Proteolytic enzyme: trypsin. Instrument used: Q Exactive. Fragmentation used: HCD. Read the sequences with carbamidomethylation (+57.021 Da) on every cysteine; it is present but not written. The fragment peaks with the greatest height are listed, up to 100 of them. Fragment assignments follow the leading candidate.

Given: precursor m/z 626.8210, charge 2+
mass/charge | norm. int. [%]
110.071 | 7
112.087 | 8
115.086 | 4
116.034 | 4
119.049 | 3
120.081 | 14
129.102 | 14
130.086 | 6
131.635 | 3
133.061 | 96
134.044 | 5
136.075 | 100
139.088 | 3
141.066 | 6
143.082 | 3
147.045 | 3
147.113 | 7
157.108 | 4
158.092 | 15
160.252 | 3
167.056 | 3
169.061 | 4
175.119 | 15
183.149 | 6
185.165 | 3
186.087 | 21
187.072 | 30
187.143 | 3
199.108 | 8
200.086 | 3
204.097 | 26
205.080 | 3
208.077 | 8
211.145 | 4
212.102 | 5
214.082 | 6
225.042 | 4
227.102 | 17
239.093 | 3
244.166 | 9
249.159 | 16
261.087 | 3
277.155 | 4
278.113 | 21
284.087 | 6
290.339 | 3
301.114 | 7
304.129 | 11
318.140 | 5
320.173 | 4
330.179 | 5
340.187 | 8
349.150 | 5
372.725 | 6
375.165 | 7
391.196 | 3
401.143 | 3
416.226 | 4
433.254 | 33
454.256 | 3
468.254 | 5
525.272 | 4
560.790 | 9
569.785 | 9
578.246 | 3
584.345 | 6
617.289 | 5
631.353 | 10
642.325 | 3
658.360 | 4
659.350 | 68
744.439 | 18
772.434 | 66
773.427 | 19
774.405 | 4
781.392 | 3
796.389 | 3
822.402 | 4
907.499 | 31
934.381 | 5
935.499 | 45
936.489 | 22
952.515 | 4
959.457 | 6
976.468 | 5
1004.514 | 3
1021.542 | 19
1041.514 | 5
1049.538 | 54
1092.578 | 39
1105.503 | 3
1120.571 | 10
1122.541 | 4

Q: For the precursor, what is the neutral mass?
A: 1251.627 Da, obtained as 2 × (m/z − 1.00728).

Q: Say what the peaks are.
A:
| m/z | ion |
|---|---|
| 112.087 | Imm-R-NH3 |
| 116.034 | y1-NH3+ |
| 133.061 | y1+ |
| 136.075 | Imm-Y |
| 186.087 | y2-H2O+ |
| 187.072 | y2-NH3+ |
| 199.108 | int PE-CO |
| 204.097 | y2+ |
| 227.102 | int PE |
| 249.159 | a2+ |
| 277.155 | b2+ |
| 278.113 | int YN |
| 301.114 | y3-NH3+ |
| 318.140 | y3+ |
| 320.173 | int YR |
| 330.179 | b5++ |
| 340.187 | int PEI |
| 349.150 | int YNA |
| 391.196 | int IYN |
| 416.226 | b3-NH3+ |
| 433.254 | b3+ |
| 468.254 | b7++ |
| 525.272 | b8++ |
| 560.790 | b9++ |
| 617.289 | int PEIYN |
| 631.353 | a5+ |
| 642.325 | b5-NH3+ |
| 659.350 | b5+ |
| 744.439 | a6+ |
| 772.434 | b6+ |
| 907.499 | a7+ |
| 935.499 | b7+ |
| 959.457 | y8-NH3+ |
| 1021.542 | a8+ |
| 1049.538 | b8+ |
| 1092.578 | a9+ |
| 1120.571 | b9+ |

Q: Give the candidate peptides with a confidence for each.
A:
  IYRPEIYNAN 99%

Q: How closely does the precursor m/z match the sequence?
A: Error +2.1 ppm vs. calculated m/z 626.8197.

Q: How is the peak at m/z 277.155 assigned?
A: What appears at m/z 277.155 is b2+, namely the first 2 residues (IY), charge 1+.